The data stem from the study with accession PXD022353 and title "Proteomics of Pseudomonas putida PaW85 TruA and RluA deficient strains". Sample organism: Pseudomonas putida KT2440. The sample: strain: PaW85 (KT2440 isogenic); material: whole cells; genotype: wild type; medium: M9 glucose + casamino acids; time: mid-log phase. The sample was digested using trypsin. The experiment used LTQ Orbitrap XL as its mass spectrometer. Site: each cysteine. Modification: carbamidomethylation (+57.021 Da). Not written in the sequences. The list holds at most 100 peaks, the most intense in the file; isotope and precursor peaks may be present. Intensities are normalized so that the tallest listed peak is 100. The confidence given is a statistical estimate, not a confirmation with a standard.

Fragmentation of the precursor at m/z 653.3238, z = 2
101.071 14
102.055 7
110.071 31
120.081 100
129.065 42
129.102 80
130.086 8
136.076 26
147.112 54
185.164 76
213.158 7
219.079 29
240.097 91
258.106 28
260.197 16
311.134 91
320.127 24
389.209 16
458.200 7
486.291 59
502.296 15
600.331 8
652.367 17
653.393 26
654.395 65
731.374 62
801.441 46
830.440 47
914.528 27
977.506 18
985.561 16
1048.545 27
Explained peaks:
y_1 +K 147.11
y_2 +I 260.20
y_4 +PE 486.29
y_5 +N 600.33
y_6 +M 731.37
y_7 +V 830.44
y_8 +F 977.51
y_9 +A 1048.55
b_2 +EQ 258.11
y_1-18 129.10
y_1-17 130.09
b_2-18 240.10
b_3-18 311.13
b_4-18 458.20
a_1 102.06
immonium Q 101.07
immonium F 120.08
First choice: EQAFVMNPEIK (90%)
PTMs: none; Calculated monoisotopic mass: 1304.6435 Da; Mass error: -8.0 ppm; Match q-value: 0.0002; Species: Pseudomonas putida; Measured neutral mass: 1304.633 Da